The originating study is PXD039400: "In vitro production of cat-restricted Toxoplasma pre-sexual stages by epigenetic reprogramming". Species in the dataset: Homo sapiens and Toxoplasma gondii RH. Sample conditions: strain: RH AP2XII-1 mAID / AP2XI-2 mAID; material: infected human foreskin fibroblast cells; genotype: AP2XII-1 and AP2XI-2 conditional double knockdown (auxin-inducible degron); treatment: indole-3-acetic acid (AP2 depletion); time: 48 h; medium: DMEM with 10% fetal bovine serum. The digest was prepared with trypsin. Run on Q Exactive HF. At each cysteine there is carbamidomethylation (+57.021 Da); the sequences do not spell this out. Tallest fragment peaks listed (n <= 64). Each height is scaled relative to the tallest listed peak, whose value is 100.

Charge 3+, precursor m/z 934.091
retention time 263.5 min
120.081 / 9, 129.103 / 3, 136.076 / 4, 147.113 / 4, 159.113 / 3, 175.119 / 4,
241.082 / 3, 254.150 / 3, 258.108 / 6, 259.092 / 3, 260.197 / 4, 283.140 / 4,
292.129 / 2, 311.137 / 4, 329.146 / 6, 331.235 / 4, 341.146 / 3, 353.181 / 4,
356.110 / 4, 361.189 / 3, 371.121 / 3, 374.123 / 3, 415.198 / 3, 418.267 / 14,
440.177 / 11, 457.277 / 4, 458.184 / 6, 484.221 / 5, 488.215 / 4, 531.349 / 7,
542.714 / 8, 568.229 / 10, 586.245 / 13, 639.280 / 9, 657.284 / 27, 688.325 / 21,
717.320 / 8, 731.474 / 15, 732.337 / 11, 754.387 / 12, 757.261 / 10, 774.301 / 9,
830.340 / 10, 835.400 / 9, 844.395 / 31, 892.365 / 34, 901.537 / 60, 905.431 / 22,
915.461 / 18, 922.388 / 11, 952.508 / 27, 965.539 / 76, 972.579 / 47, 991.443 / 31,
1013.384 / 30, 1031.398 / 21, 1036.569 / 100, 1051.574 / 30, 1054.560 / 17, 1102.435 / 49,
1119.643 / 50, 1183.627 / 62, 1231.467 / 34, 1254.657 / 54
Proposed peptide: EGAAEQAGDDSAEEDAAFASM[Oxidation]TVLSALK - 0.99
Mods: oxidation on M21 | Molecular formula: C115H182N30O49S | Calculated mass: 2799.2393 Da | Bond coverage: 18 of 27 | From protein: Importin-beta N-terminal domain-containing protein (BN1205_063990, V4ZJA7) | Order not shown by the fragments: E1-A3, G8-S11, E14-A16, S20-M21, T22-V23
Explained peaks: {"120.08": "imm. F", "129.10": "y1-H2O", "147.11": "y1", "241.08": "EE-H2O internal", "258.11": "b3", "259.09": "EE internal", "260.20": "y2", "311.14": "b4-H2O", "329.15": "b4", "331.24": "y3", "356.11": "EED-H2O internal", "361.19": "AAFA internal", "374.12": "EED internal", "418.27": "y4", "440.18": "b5-H2O", "458.18": "b5", "531.35": "y5", "568.23": "b6-H2O", "586.25": "b6", "639.28": "b7-H2O", "657.28": "b7", "731.47": "y7", "901.54": "y9-CH4SO", "965.54": "y9", "972.58": "y10-CH4SO", "1013.38": "b11-H2O", "1031.40": "b11", "1036.57": "y10", "1102.44": "b12", "1119.64": "y11-CH4SO", "1183.63": "y11", "1231.47": "b13", "1254.66": "y12"}